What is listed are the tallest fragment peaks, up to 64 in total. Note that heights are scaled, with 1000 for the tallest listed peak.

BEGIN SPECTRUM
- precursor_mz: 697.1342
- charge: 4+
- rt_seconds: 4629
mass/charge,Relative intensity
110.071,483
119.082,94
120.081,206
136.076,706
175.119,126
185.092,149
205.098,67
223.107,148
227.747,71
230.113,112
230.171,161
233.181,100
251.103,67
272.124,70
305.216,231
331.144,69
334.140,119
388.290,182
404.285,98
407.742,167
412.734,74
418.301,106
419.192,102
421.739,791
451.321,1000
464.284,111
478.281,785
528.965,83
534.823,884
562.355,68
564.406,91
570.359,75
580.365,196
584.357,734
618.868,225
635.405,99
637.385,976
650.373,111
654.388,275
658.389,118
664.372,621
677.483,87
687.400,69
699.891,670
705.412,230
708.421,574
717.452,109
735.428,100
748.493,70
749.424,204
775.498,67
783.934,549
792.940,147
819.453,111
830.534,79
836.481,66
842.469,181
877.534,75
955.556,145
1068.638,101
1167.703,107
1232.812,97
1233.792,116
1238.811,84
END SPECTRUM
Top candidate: (+304.21)-EIGTHILVC(+57.02)AVSYTTQAGEK(+304.21) (confident, 98%)
Modifications: a TMTpro tag on the N-terminus, carbamidomethylation on C9 and a TMTpro tag on K20 | Molecular formula: C110[13C]14H203N27[15N]4O38S | Calculated mass: 2784.4977 Da | Precursor error: +3.6 ppm | Matched intensity: 74% | Cleavages seen: 14 of 19 | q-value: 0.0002 | Protein's organism: Homo sapiens | Residues whose order the peaks leave open: E1-T4, Y13-T15
Fragment assignments:
immonium H	110.071
immonium Y	136.076
int. SY-CO	223.107
int. TQ	230.113
int. SY	251.103
intact tag	305.216
int. VC(+57.02)A	331.144
b5-H2O 2+	412.734
b5 2+	421.739
y1	451.321
b6 2+	478.281
b7 2+	534.823
y2-H2O	562.355
y2	580.365
b8 2+	584.357
y3	637.385
b9 2+	664.372
b4-H2O	687.400
b10 2+	699.891
b4	705.412
y4	708.421
b11 2+	749.424
b12-H2O 2+	783.934
b12 2+	792.940
y5-NH3	819.453
y5	836.481
b5	842.469
b6	955.556
b7	1068.638
b8	1167.703

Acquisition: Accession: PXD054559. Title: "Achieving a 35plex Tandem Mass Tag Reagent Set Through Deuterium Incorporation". The origin of the sample is Homo sapiens. Conditions of this sample: material: cells. Digested with trypsin. The method of fragmentation was HCD.